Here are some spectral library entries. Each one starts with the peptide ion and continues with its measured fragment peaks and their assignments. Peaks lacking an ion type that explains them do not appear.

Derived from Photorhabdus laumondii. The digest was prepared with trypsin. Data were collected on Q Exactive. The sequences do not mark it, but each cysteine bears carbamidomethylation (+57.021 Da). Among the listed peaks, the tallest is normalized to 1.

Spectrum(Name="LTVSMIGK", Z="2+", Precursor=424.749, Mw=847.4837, peak_list=[(86.097,1.00,"immonium L/I"),(187.144,0.26,"a2"),(634.360,0.20,"y6"),(72.082,0.19,"immonium V"),(147.113,0.19,"y1"),(215.139,0.15,"b2"),(204.135,0.15,"y2"),(535.292,0.14,"y5"),(735.408,0.13,"y7"),(129.103,0.11,"y1-H2O"),(317.219,0.10,"y3"),(104.053,0.08,"immonium M"),(197.129,0.07,"b2-H2O"),(84.082,0.06,"immonium K-NH3"),(300.138,0.06,"internal VSM-H2O"),(130.087,0.05,"y1-NH3"),(173.129,0.05,"internal TV-CO"),(74.061,0.05,"immonium T"),(217.137,0.05,"internal MI-CO"),(318.149,0.04,"internal VSM"),(448.260,0.04,"y4"),(219.080,0.03,"internal SM"),(201.123,0.03,"internal TV"),(296.197,0.02,"b3-H2O"),(186.124,0.02,"y2-H2O"),(187.109,0.02,"y2-NH3"),(183.113,0.02,"internal TV-H2O"),(419.196,0.02,"internal TVSM"),(245.132,0.01,"internal MI"),(717.403,0.01,"y7-H2O"),(288.155,0.01,"internal TVS"),(514.268,0.01,"b5-H2O"),(431.233,0.01,"y4-NH3")])
Certainty: 0.99

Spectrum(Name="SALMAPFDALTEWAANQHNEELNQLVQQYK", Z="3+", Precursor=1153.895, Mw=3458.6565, peak_list=[(272.161,1.00,"b3"),(1493.724,0.87,"y25²⁺"),(403.201,0.33,"b4"),(566.295,0.29,"y4"),(474.238,0.29,"b5"),(1485.214,0.28,"y25-NH3²⁺"),(1529.242,0.24,"y26²⁺"),(431.193,0.22,"internal APFD"),(1222.095,0.21,"y20²⁺"),(1314.650,0.20,"y22²⁺ 13C"),(446.243,0.20,"a5"),(360.155,0.18,"internal PFD"),(1279.132,0.18,"y21²⁺ 13C"),(665.363,0.16,"y5"),(456.228,0.16,"b5-H2O"),(245.131,0.15,"internal LM"),(1014.500,0.14,"y17²⁺ 13C"),(544.280,0.14,"internal PFDAL"),(1642.832,0.14,"y13"),(1643.813,0.13,"y13 13C"),(1955.973,0.13,"y16"),(1107.042,0.12,"y18²⁺"),(1505.761,0.12,"y12"),(1314.161,0.11,"y22²⁺"),(385.191,0.11,"b4-H2O"),(549.269,0.11,"y4-NH3"),(438.236,0.10,"y3"),(1278.644,0.10,"y21²⁺"),(1371.676,0.10,"y23²⁺"),(778.454,0.10,"y6"),(1014.002,0.10,"y17²⁺"),(1885.913,0.10,"y15 13C"),(2027.001,0.09,"y17"),(1884.941,0.09,"y15"),(1133.639,0.09,"y9"),(1171.567,0.09,"y19²⁺"),(316.170,0.09,"internal ALM"),(310.176,0.08,"y2"),(548.284,0.08,"y4-H2O"),(254.151,0.07,"b3-H2O"),(1262.675,0.07,"y10"),(1391.715,0.07,"y11")])
Certainty: 0.99

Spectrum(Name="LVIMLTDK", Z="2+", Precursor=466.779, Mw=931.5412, peak_list=[(86.097,1.00,"immonium L/I"),(185.165,0.56,"a2"),(720.396,0.35,"y6"),(213.160,0.24,"b2"),(72.082,0.20,"immonium V"),(607.313,0.13,"y5"),(363.188,0.11,"y3"),(476.272,0.11,"y4"),(245.132,0.08,"internal IM"),(217.137,0.08,"internal IM-CO"),(147.113,0.08,"y1"),(129.103,0.06,"y1-H2O"),(262.140,0.05,"y2"),(819.466,0.05,"y7"),(84.081,0.02,"immonium K-NH3"),(358.216,0.02,"internal IML"),(104.054,0.02,"immonium M"),(130.087,0.02,"y1-NH3"),(458.260,0.02,"prec-NH3²⁺"),(702.392,0.02,"y6-H2O"),(326.243,0.01,"b3"),(330.166,0.01,"internal LTD"),(461.205,0.01,"internal MLTD"),(346.178,0.01,"internal MLT")])
Certainty: 0.99